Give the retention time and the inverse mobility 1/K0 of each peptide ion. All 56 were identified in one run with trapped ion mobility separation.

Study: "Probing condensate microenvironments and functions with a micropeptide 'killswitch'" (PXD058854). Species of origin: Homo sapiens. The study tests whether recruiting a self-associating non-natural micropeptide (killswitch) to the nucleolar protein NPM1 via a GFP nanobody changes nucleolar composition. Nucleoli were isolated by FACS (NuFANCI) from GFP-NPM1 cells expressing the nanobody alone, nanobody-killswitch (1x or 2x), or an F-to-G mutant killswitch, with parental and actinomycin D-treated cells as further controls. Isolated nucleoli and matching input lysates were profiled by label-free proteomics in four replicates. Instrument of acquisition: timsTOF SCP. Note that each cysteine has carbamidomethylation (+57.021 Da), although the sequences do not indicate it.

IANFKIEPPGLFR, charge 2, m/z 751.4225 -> 1/K0 1.038, RT 43.8 min
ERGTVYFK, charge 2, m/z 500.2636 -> 1/K0 0.844, RT 16.5 min
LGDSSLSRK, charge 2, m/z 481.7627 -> 1/K0 0.841, RT 11.8 min
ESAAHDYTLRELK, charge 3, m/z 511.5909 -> 1/K0 0.788, RT 20.1 min
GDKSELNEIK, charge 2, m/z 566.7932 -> 1/K0 0.900, RT 14.9 min
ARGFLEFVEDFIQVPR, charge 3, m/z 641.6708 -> 1/K0 0.906, RT 62.7 min
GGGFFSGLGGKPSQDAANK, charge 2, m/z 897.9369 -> 1/K0 1.115, RT 30.4 min
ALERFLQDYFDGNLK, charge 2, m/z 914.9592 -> 1/K0 1.145, RT 47.9 min
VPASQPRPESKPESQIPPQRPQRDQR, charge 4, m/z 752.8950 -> 1/K0 0.915, RT 13.6 min
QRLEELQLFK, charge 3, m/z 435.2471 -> 1/K0 0.738, RT 36.9 min
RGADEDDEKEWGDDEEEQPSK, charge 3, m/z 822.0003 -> 1/K0 0.928, RT 15.3 min
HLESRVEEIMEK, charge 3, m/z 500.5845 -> 1/K0 0.815, RT 24.8 min
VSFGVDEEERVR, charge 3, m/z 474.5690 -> 1/K0 0.778, RT 24.6 min
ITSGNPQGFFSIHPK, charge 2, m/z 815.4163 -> 1/K0 1.091, RT 34.8 min
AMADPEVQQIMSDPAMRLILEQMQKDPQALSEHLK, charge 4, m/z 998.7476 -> 1/K0 1.160, RT 58.9 min
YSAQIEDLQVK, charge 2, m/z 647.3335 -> 1/K0 0.942, RT 30.2 min
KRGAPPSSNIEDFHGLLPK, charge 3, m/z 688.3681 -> 1/K0 0.923, RT 32.3 min
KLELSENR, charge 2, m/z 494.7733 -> 1/K0 0.841, RT 14.3 min
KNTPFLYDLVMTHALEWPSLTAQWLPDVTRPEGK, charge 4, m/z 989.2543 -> 1/K0 1.169, RT 62.5 min
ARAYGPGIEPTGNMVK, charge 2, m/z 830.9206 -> 1/K0 1.064, RT 25.0 min
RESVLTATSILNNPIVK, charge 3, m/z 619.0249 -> 1/K0 0.938, RT 44.0 min
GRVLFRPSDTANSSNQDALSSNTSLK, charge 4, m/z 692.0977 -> 1/K0 0.958, RT 27.4 min
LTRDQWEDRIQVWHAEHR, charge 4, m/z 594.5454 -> 1/K0 0.845, RT 29.2 min
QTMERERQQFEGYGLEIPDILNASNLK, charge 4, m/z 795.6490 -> 1/K0 1.006, RT 50.5 min
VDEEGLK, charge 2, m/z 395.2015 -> 1/K0 0.760, RT 14.7 min
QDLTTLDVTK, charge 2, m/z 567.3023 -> 1/K0 0.897, RT 27.9 min
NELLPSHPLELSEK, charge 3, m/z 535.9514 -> 1/K0 0.900, RT 35.4 min
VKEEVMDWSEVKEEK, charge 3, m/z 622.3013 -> 1/K0 0.881, RT 26.9 min
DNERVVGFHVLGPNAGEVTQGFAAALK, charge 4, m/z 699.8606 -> 1/K0 0.985, RT 48.0 min
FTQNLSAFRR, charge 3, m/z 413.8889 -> 1/K0 0.728, RT 24.4 min
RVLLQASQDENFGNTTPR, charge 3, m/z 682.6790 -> 1/K0 0.909, RT 27.6 min
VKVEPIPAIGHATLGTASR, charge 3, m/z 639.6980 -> 1/K0 0.934, RT 33.0 min
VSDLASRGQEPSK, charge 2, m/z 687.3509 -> 1/K0 1.000, RT 12.1 min
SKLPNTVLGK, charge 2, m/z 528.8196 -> 1/K0 0.863, RT 20.6 min
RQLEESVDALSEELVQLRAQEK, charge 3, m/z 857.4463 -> 1/K0 1.083, RT 46.0 min
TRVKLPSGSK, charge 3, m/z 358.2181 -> 1/K0 0.702, RT 12.3 min
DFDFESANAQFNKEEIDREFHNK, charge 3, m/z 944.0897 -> 1/K0 1.100, RT 38.0 min
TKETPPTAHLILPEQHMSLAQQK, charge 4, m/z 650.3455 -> 1/K0 0.895, RT 32.2 min
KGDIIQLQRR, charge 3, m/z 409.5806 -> 1/K0 0.730, RT 17.6 min
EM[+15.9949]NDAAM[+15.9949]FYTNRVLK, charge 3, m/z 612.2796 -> 1/K0 0.881, RT 37.6 min
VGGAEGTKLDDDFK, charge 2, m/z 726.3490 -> 1/K0 1.022, RT 21.8 min
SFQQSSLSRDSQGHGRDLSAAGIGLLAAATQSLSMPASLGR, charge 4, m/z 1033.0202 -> 1/K0 1.088, RT 55.9 min
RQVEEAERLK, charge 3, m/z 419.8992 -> 1/K0 0.749, RT 11.6 min
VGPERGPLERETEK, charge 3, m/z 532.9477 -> 1/K0 0.808, RT 14.5 min
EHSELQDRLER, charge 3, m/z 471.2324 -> 1/K0 0.761, RT 16.0 min
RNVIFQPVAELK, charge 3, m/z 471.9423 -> 1/K0 0.789, RT 36.1 min
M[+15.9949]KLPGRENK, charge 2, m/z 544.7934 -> 1/K0 0.872, RT 12.4 min
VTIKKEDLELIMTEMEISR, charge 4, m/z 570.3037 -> 1/K0 0.873, RT 48.3 min
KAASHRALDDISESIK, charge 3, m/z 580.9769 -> 1/K0 0.859, RT 20.9 min
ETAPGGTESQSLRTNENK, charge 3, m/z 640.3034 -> 1/K0 0.857, RT 13.3 min
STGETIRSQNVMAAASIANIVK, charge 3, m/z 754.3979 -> 1/K0 1.029, RT 42.2 min
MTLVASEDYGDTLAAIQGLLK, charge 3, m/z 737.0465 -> 1/K0 1.010, RT 62.0 min
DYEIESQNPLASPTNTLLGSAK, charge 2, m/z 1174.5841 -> 1/K0 1.254, RT 45.8 min
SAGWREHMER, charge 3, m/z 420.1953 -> 1/K0 0.707, RT 13.2 min
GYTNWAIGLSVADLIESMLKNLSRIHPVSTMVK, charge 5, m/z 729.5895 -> 1/K0 0.987, RT 64.5 min
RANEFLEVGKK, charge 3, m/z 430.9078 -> 1/K0 0.719, RT 18.4 min